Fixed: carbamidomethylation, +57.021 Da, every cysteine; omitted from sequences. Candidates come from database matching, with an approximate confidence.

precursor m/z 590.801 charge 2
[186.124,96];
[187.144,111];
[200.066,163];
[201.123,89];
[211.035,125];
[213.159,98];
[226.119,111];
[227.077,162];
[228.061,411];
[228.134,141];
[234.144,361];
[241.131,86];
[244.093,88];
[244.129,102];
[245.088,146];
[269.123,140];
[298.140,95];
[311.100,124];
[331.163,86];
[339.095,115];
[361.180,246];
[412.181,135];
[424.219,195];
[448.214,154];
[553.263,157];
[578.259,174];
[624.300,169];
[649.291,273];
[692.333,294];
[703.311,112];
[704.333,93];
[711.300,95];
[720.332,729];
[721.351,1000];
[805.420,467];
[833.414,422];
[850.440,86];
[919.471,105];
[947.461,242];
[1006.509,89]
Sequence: REYEAALNSK
ID confidence: very strong
PTMs: none
Formula: C50H81N15O18
Matched intensity: 41%
Bonds covered: 5 of 9
From protein: Lamin-B1 (LMNB1, P20700)
Residues: 136-145
Taxon: Homo sapiens
Residues whose order the peaks leave open: R1-E4, S9-K10
Interpreted peaks: 234.144 y2; 269.123 b2-17; 331.163 y3-17; 578.259 b4; 649.291 b5; 692.333 a6; 703.311 b6-17; 720.332 b6; 805.420 a7; 833.414 b7; 947.461 b8

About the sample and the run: Protease: trypsin. Data were collected with HCD fragmentation on Q Exactive.